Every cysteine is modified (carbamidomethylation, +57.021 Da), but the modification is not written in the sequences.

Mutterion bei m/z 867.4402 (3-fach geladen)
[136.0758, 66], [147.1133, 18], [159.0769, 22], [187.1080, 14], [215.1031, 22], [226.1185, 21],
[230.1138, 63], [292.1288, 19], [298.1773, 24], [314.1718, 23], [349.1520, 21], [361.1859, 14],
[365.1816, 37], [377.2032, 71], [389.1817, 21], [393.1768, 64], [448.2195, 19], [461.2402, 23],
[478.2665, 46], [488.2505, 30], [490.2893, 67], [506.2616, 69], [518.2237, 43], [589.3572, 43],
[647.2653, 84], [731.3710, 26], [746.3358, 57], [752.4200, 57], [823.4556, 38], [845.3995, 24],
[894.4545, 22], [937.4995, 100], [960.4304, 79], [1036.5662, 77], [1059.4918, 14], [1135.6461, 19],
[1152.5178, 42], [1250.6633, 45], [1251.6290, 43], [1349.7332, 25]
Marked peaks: 147.1133 -> y1 +K | 377.2032 -> y3 +TE | 490.2893 -> y4 +L | 589.3572 -> y5 +V | 752.4200 -> y6 +Y | 823.4556 -> y7 +A | 937.4995 -> y8 +N | 1036.5662 -> y9 +V | 1135.6461 -> y10 +V | 1250.6633 -> y11 +D | 1349.7332 -> y12 +V | 159.0769 -> b2 +TG | 230.1138 -> b3 +A | 393.1768 -> b4 +Y | 506.2616 -> b5 +L | 731.3710 -> b8 +PGA | 1152.5178 -> b11 +YEE | 488.2505 -> b5-H2O | 365.1816 -> a4 | 478.2665 -> a5 | 187.1080 -> int(VD-CO) | 215.1031 -> int(VD) | 226.1185 -> int(PGA) | 292.1288 -> int(GAY) | 314.1718 -> int(VVD) | 349.1520 -> int(NAY) | 389.1817 -> int(PGAY) | 448.2195 -> int(VNAY) | 518.2237 -> int(PGAYE) | 647.2653 -> int(PGAYEE) | 136.0758 -> immonium Y
Suggested sequence: TGAYLPGAYEEVVDVVNAYVLTEK - 0.99
Mods: none | Chemical formula: C119H182N26O39 | Theoretical neutral mass: 2599.3058 Da | Error: -2.7 ppm | Protein: Major vault protein (DPMN_006608, A0A9D4MVN2) | Neutral mass: 2599.299 Da | Residues the ladder does not order: T1-G2, P6-A8, Y9-E11, T22-E23

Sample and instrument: The sample was obtained from Dreissena rostriformis bugensis. Recorded for this sample: material: digestive gland. Digested with trypsin. Acquisition instrument: Q Exactive HF-X.